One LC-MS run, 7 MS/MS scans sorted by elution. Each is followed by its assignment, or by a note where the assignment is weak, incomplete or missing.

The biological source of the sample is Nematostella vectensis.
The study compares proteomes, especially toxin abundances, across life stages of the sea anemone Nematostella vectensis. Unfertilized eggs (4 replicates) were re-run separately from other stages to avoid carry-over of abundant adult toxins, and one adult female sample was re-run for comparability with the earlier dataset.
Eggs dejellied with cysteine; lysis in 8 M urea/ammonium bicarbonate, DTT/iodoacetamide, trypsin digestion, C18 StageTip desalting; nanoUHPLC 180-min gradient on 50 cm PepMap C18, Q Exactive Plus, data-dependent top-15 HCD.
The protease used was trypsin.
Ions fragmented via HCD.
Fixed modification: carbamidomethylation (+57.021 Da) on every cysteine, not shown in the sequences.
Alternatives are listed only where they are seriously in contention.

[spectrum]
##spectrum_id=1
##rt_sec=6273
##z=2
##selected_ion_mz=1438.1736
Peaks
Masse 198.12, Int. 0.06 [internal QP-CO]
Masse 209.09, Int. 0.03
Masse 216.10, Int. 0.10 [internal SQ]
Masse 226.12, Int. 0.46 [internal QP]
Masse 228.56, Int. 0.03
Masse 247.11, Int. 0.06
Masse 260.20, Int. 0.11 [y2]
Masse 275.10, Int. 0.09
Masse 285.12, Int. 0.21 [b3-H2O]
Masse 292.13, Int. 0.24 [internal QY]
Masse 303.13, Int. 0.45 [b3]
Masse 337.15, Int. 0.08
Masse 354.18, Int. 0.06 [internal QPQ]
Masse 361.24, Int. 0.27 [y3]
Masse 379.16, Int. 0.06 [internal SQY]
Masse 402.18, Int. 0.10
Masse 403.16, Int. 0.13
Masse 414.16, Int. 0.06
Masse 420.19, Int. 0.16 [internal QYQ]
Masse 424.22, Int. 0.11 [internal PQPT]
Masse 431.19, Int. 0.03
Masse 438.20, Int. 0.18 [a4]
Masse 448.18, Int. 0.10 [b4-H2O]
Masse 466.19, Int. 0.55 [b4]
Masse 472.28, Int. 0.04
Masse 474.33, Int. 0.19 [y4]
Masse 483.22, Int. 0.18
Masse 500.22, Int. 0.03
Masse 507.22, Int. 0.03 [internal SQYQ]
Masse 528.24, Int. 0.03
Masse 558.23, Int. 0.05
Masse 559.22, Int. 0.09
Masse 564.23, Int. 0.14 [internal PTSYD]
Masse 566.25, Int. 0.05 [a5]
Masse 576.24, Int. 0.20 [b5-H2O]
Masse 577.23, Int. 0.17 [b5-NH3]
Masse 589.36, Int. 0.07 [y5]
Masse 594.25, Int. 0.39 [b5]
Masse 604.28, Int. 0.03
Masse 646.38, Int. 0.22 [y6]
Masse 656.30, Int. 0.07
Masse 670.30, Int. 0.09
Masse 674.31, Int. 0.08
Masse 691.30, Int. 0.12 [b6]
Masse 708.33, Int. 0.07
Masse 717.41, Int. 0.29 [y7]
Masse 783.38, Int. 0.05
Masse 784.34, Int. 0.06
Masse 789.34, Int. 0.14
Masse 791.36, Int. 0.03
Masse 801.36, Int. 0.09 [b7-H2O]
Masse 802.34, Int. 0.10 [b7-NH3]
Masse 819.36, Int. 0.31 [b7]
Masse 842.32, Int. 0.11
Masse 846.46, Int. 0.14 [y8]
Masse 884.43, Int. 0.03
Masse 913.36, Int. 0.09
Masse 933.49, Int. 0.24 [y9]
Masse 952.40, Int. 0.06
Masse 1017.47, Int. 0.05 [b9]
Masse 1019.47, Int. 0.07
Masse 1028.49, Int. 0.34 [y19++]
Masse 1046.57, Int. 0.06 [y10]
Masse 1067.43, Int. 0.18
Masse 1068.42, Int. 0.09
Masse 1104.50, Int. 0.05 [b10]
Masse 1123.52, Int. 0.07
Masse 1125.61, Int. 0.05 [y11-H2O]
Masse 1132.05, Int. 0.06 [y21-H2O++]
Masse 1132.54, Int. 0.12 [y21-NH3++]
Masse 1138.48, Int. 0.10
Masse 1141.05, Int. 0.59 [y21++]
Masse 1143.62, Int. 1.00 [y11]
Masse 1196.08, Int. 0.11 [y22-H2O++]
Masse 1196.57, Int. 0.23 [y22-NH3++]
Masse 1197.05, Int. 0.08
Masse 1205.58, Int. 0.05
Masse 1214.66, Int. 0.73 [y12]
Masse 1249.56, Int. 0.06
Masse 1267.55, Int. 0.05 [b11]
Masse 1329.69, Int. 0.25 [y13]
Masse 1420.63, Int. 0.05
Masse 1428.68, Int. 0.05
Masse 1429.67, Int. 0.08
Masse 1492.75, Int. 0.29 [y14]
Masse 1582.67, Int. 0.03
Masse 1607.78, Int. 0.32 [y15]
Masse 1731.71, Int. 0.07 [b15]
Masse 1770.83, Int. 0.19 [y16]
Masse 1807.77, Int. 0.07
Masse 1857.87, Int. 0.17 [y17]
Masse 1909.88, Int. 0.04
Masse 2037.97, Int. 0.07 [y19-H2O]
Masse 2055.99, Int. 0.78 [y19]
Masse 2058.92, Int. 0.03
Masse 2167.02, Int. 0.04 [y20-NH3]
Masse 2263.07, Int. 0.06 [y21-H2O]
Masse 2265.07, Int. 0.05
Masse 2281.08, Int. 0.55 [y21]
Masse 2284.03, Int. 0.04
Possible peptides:
1) SSQYQPQPTSYDYDAPLSEAGDITLK via the M+1 peak: secure
Formula: C126H188N30O47 | Calculated mass: 2873.3243 Da | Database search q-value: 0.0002

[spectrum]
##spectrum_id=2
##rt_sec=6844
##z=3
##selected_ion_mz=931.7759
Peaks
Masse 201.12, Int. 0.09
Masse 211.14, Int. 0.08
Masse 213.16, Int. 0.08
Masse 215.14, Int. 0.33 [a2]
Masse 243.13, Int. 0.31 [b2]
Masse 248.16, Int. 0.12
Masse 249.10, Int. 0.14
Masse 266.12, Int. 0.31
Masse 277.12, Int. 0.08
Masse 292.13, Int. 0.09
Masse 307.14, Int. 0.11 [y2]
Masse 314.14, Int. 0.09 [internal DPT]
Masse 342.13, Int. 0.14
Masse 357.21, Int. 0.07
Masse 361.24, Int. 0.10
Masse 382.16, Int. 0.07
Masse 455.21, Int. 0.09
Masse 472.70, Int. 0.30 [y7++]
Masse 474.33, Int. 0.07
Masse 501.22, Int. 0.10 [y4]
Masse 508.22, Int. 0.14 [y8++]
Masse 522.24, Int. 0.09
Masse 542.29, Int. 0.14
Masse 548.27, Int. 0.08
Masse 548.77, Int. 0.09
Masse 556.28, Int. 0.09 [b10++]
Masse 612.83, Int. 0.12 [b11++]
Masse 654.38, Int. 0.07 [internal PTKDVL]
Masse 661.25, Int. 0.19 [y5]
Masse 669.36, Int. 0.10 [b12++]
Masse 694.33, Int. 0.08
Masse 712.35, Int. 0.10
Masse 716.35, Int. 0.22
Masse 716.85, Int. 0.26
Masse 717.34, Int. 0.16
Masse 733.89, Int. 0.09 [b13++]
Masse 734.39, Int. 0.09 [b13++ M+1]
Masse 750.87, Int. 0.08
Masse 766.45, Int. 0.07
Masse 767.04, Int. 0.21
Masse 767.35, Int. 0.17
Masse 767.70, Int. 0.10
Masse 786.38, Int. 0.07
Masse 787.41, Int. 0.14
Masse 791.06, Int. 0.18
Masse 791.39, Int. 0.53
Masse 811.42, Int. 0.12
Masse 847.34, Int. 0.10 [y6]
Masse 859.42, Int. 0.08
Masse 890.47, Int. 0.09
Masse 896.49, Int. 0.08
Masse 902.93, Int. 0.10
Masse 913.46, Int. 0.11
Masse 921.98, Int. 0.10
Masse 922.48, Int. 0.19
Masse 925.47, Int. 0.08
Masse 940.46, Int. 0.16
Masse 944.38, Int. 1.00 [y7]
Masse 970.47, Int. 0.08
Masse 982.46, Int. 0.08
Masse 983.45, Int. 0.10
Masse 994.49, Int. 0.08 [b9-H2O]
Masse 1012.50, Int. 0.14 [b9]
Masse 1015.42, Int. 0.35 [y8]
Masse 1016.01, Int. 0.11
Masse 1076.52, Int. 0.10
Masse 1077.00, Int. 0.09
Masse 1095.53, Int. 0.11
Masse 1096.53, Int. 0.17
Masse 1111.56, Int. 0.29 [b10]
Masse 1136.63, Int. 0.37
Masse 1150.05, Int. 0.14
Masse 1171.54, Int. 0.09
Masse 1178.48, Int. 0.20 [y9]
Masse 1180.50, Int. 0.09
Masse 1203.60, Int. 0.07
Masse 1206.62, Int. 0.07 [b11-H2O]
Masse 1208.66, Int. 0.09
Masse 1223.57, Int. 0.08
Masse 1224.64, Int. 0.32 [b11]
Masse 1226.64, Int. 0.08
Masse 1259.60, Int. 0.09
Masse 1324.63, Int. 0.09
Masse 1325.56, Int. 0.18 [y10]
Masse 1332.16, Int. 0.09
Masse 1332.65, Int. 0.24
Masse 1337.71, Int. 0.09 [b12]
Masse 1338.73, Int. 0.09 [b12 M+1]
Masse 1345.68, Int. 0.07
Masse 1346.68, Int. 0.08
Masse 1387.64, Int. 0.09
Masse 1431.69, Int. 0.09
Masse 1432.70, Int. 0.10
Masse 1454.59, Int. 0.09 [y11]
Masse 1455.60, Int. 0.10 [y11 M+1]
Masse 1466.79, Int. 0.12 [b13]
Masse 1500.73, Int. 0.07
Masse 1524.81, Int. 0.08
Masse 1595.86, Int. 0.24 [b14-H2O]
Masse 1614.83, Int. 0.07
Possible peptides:
1) EIVNDPTKDVLIEFYAPWCGHCK via the M+2 peak: secure
Formula: C126H187N31O37S2 | Calculated mass: 2790.3146 Da | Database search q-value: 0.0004

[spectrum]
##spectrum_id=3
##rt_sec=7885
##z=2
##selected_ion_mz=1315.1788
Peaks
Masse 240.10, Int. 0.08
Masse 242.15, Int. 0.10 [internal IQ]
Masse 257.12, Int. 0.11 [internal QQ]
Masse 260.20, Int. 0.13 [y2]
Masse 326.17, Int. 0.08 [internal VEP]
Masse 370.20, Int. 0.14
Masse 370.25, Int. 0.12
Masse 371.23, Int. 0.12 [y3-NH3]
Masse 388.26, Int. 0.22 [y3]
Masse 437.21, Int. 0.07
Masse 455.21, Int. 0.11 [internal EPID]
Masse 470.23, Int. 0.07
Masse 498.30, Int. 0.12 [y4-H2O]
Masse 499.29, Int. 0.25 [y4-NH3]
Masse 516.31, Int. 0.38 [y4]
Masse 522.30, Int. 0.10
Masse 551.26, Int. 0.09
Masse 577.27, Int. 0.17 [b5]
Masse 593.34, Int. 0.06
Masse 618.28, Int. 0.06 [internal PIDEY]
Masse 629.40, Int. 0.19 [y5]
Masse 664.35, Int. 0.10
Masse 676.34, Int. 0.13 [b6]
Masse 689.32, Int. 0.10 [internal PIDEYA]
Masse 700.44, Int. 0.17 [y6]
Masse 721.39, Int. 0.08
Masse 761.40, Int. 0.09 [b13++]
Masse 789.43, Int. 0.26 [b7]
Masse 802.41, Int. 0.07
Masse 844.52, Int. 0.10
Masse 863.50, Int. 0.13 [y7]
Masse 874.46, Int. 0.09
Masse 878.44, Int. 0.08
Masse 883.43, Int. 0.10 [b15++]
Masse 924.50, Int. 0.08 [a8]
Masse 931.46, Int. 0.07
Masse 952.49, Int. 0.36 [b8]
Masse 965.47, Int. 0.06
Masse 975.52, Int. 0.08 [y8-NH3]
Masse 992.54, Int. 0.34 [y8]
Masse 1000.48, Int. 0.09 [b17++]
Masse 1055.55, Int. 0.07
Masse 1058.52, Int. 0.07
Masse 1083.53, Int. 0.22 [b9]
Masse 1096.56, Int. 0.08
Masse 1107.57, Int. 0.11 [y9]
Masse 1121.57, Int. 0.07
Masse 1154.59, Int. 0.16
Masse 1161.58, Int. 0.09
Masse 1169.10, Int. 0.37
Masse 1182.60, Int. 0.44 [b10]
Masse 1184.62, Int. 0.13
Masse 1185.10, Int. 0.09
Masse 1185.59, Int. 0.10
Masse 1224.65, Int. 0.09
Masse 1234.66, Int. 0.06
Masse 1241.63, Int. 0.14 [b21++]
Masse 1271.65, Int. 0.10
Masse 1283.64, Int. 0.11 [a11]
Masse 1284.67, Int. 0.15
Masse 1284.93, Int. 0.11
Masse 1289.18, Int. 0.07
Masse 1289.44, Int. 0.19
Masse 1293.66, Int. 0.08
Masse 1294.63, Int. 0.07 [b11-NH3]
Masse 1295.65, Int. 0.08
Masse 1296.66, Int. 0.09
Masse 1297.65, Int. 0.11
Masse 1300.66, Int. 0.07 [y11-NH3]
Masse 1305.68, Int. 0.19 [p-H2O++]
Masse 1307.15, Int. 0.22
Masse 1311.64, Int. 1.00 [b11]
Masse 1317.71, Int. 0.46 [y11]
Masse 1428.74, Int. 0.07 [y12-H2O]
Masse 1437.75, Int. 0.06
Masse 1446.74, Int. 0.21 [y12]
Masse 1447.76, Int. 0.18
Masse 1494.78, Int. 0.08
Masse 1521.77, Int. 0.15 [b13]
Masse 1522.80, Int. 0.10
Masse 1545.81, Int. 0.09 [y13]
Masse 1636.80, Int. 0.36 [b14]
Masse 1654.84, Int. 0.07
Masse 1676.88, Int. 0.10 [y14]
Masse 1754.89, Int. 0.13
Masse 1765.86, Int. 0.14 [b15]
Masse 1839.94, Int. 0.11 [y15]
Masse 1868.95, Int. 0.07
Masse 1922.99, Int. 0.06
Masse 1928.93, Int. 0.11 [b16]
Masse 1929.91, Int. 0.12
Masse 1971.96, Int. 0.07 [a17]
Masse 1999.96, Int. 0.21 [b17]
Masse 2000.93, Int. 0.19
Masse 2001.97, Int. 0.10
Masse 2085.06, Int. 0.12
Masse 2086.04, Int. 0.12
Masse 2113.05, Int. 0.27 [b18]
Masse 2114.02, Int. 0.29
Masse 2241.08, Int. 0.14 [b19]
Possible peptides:
1) SRGFEVLYMVEPIDEYAIQQLK via the M+1 peak: secure
Formula: C120H186N28O36S | Calculated mass: 2627.3305 Da | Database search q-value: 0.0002

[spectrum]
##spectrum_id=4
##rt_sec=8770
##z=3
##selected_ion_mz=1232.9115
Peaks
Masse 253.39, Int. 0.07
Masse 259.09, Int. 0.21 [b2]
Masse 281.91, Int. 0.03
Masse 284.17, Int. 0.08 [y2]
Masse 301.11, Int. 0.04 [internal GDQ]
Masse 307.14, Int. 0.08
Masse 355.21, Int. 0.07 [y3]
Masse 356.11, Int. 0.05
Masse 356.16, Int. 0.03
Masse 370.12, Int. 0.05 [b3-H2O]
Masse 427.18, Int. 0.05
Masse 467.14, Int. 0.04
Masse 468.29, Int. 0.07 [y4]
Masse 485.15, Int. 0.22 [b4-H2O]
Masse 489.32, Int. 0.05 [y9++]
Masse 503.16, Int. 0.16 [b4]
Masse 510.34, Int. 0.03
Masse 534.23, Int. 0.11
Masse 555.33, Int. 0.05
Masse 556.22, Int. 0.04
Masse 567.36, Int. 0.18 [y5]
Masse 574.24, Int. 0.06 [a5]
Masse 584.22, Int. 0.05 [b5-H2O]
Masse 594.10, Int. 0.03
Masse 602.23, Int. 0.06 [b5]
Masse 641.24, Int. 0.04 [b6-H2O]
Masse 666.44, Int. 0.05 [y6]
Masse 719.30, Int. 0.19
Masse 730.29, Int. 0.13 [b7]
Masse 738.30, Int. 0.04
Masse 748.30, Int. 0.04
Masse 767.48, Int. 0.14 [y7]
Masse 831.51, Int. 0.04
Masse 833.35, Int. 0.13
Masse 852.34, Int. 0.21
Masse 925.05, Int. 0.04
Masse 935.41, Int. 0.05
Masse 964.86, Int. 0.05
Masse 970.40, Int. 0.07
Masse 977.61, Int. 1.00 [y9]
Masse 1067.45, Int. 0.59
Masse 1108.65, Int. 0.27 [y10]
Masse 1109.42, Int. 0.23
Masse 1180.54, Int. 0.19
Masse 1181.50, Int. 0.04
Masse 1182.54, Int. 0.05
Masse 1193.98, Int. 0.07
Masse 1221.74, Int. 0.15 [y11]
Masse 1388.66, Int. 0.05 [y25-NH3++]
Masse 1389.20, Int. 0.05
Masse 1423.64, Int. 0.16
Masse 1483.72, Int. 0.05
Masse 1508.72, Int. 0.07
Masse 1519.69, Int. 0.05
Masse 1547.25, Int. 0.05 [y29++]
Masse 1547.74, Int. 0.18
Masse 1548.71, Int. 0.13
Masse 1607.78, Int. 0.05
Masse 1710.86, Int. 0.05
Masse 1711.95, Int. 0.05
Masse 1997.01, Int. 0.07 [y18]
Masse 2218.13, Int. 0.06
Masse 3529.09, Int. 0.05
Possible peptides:
1) EEEDVGAGDQGLMFGYATDETEELMPLTVVLAHK via the M+2 peak: favoured
2) EEEDVGAGDQ(+0.98)GLMFGYATDETEELMPLTVVLAHK via the M+1 peak: outside chance

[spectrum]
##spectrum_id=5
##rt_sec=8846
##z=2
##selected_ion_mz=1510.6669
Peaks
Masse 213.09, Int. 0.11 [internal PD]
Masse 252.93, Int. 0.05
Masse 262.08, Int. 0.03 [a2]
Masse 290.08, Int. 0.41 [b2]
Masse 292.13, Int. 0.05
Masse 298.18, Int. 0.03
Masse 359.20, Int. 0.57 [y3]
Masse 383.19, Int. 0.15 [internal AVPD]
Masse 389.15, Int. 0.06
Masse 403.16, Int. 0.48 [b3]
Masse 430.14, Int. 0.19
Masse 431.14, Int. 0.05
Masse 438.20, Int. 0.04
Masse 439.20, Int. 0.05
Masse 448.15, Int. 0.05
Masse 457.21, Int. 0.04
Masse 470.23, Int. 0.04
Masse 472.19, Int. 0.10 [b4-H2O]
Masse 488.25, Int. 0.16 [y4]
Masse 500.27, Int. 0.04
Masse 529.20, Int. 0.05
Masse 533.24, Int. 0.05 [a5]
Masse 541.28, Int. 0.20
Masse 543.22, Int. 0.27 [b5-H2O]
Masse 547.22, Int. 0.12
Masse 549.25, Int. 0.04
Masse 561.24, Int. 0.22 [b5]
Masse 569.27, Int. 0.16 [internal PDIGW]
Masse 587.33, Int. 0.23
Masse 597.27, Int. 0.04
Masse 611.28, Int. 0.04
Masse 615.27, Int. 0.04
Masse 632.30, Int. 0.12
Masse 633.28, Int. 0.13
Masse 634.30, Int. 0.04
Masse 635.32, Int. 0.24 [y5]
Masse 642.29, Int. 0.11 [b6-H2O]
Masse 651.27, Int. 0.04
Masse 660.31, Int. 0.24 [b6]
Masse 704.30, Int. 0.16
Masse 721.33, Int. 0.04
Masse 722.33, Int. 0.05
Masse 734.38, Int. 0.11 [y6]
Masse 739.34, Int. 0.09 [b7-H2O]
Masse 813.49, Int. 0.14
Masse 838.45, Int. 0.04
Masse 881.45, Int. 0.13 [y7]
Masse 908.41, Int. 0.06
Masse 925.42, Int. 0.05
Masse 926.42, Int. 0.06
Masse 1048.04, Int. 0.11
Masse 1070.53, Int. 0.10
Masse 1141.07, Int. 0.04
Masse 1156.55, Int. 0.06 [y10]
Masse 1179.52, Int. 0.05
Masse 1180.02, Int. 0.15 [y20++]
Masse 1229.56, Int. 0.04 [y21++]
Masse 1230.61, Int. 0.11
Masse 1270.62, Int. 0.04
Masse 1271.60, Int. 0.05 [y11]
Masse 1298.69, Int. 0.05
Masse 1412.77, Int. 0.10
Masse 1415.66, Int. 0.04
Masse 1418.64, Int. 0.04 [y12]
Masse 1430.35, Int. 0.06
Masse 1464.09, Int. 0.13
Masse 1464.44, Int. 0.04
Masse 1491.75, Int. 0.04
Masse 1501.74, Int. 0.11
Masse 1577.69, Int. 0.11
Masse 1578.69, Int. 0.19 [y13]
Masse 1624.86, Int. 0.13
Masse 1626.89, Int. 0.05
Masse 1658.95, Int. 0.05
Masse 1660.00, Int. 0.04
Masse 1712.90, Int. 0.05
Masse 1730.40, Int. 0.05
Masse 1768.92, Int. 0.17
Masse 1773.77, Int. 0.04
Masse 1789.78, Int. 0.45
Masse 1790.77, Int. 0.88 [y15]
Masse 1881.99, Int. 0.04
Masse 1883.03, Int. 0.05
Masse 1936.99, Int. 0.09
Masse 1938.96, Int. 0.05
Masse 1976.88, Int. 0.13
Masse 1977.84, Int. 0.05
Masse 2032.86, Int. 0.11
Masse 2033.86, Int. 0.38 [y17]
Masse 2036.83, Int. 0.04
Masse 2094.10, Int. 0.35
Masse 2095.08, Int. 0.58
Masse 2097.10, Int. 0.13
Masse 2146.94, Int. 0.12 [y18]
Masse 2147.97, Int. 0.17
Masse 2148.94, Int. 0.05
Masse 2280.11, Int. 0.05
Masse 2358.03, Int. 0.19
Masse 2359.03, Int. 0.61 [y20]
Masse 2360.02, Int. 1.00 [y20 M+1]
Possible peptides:
1) CELSAVPDIGWPDCFN(+0.98)SGMFVFEPSR via the M+2 peak: probable
Formula: C134H192N32O42S3 | Calculated mass: 3017.3034 Da

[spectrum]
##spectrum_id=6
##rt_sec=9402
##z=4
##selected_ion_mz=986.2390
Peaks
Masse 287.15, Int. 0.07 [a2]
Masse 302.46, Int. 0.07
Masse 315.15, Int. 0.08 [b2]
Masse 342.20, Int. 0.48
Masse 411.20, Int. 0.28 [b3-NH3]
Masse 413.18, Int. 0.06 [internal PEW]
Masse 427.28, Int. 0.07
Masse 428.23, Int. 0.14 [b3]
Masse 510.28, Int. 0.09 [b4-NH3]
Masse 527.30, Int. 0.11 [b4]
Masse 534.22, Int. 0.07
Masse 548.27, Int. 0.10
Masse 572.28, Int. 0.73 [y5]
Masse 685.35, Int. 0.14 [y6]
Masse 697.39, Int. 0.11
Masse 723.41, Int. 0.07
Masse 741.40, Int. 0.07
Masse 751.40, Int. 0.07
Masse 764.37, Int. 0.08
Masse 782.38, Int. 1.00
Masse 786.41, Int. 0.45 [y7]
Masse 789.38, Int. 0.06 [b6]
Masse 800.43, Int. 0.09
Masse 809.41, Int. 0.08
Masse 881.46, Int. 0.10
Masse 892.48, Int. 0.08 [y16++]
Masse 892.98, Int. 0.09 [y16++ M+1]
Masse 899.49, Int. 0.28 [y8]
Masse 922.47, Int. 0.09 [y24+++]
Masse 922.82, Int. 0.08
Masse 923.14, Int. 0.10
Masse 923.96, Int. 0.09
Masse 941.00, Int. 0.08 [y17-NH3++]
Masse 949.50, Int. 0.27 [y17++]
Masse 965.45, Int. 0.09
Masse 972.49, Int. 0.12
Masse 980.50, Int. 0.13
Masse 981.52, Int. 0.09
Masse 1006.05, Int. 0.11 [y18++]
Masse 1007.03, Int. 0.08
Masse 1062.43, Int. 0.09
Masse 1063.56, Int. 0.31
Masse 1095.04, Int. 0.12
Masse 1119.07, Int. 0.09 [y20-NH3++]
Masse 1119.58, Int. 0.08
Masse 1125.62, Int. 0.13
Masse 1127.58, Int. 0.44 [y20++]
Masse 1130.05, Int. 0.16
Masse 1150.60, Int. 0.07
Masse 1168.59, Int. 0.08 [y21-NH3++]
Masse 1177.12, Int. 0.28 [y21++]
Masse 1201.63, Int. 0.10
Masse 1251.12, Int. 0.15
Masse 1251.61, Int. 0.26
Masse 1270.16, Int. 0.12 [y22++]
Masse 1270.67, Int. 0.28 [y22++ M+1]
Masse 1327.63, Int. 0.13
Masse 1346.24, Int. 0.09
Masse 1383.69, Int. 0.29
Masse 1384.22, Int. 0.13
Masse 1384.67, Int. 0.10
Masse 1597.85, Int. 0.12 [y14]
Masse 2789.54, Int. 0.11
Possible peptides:
1) QWIVFDGDVDPEWVENLNSVLDDNKLLTLPNGER via the M+2 peak: probable
Formula: C176H267N45O58 | Calculated mass: 3938.9327 Da | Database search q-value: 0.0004

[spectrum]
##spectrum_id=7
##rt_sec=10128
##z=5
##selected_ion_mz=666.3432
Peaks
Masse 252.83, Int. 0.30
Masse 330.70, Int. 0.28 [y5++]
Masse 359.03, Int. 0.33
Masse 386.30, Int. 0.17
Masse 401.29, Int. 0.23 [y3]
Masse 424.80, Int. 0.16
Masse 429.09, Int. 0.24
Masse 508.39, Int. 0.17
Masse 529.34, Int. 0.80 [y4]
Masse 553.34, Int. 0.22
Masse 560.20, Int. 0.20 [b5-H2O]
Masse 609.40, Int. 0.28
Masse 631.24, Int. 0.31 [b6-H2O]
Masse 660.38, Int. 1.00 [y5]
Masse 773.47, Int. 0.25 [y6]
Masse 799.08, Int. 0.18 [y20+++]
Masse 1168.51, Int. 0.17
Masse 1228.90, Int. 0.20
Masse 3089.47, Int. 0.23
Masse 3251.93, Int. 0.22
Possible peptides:
1) EAFDDAIAVLDNLKDESYKDSTLIMQLLR via the M+1 peak: uncertain